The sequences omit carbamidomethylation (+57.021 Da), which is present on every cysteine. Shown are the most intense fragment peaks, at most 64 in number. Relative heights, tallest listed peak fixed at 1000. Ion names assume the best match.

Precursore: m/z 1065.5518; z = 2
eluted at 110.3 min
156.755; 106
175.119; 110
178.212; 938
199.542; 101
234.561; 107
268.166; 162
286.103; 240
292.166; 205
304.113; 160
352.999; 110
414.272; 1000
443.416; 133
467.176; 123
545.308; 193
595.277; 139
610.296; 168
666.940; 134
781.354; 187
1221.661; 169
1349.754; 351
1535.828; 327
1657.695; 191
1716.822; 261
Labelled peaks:
- internal PGL, 268.166
- b3-H2O, 286.103
- internal YK, 292.166
- b3, 304.113
- y4, 414.272
- b4, 467.176
- y5, 545.308
- b5, 595.277
- b6, 781.354
- y11, 1221.661
- y12, 1349.754
- y13, 1535.828
- b14, 1716.822
Likeliest peptide: SSEYKWKETLFSVMPGLK
Assignment confidence: probable, 90%
Monoisotopic mass: 2129.0867 Da | Matched intensity: 63% | Backbone bonds with an ion: 7 of 17 | Order taken from the database: S1-E3, E8-V13, P15-K18

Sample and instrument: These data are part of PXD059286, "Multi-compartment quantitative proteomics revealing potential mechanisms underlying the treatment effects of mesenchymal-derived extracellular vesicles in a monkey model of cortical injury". The sample was obtained from Macaca mulatta. Proteins were proteolysed with trypsin. Which instrument and fragmentation? Orbitrap Fusion Lumos and HCD.